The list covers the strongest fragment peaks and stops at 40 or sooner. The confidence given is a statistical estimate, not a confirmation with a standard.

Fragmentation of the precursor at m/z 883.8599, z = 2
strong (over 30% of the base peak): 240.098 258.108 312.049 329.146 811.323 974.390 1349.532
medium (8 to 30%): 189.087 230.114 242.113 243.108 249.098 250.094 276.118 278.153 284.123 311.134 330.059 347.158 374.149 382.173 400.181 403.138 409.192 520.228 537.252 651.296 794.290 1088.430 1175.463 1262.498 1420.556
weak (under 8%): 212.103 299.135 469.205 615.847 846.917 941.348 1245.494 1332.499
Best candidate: STSAASSSNYC(+57.02)NQMMK (99%)
PTMs: carbamidomethylation on C11
Theoretical neutral mass: 1765.7070 Da
Error: -1.0 ppm
Protein match: Ribonuclease pancreatic (RNASE1, P61823)
Residues: 42-57
Organism: Bos taurus
Measured neutral mass: 1765.705 Da
Specificity: one end was not made by the enzyme
Order not fixed by the main ion series: S1-T2, M15-K16
Ion assignments: 258.108 (b3-H2O), 329.146 (b4-H2O), 1349.532 (y11), 811.323 (y6), 974.390 (y7), 651.296 (y5), 1175.463 (y9), 189.087 (b2), 403.138 (int C(+57.02)NQ), 1262.498 (y10), 409.192 (y3), 278.153 (y2), 230.114 (int SAA), 243.108 (int NQ), 1088.430 (y8), 537.252 (y4), 1420.556 (y12), 520.228 (y4-NH3), 794.290 (y6-NH3), 347.158 (b4), 374.149 (int NQM), 400.181 (b5-H2O), 276.118 (b3), 212.103 (int SAA-H2O), 1332.499 (y11-NH3)

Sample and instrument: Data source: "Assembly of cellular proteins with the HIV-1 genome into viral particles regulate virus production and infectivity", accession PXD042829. Derived from Homo sapiens. Sample conditions: strain: SupT1; material: virion RNA interactome capture eluate (oligo(dT) capture of purified viral particles). Enzyme: trypsin. Spectra from Q Exactive. Processing: isotope clusters collapsed and converted to charge 1; other peaks left as measured.